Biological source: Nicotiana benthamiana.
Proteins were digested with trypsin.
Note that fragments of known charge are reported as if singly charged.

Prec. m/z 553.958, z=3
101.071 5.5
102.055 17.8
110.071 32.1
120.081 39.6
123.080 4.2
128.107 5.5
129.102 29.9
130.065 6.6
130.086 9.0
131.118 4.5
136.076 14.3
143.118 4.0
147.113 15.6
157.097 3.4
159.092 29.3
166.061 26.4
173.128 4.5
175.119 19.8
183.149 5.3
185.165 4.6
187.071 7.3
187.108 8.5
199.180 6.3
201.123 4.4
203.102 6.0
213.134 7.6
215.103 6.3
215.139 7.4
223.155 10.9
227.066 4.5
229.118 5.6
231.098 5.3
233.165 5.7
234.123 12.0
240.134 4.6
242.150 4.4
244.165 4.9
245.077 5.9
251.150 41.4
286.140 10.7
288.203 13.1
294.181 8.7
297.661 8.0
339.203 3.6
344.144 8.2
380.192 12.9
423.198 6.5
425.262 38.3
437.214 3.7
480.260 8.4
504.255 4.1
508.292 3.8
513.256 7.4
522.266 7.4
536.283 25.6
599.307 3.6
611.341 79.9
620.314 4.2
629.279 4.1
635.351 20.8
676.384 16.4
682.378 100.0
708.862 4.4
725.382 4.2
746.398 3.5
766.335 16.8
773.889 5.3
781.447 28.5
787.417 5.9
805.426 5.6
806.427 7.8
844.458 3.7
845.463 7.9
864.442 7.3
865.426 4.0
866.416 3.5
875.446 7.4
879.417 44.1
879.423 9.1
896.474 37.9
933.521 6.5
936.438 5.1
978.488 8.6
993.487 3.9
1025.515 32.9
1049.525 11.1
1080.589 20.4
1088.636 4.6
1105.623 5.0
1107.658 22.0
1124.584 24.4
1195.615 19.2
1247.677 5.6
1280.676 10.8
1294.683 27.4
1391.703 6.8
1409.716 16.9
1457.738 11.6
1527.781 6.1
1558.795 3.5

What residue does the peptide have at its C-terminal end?
R, that is, arginine.

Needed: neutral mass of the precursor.
1658.852 Da, which is the difference m/z − 1.00728 multiplied by 3.

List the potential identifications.
IHEGVVEDVAWHLR
Probability: 0.99
Other possibilities: none

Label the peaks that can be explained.
175.119 y_1; 288.203 y_2; 425.262 y_3; 213.134 y_3 2+; 611.341 y_4; 682.378 y_5; 781.447 y_6; 896.474 y_7; 1025.515 y_8; 513.256 y_8 2+; 1124.584 y_9; 1280.676 y_11; 1409.716 y_12; 773.889 y_13 2+; 251.150 b_2; 380.192 b_3; 437.214 b_4; 536.283 b_5; 635.351 b_6; 879.423 b_8; 978.488 b_9; 1049.525 b_10; 297.661 y_4-NH3 2+; 504.255 y_8-H2O 2+; 1391.703 y_12-H2O; 223.155 a_2; 129.102 internal GV-CO; 157.097 internal GV; 187.071 internal EG; 187.108 internal DV-CO; 201.123 internal VE-CO; 215.103 internal DV; 227.066 internal ED-H2O; 229.118 internal VE; 245.077 internal ED; 286.140 internal EGV; 344.144 internal VED; 423.198 internal HEGV; 102.055 E immonium; 110.071 H immonium; 159.092 W immonium

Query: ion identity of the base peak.
The peak at m/z 682.378 is the ion y_5, which here means the last 5 residues (AWHLR), charge 1+.

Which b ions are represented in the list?
b2, b3, b4, b5, b6, b8, b9 and b10.

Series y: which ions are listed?
y1, y2, y3, y4, y5, y6, y7, y8, y9, y11, y12 and y13.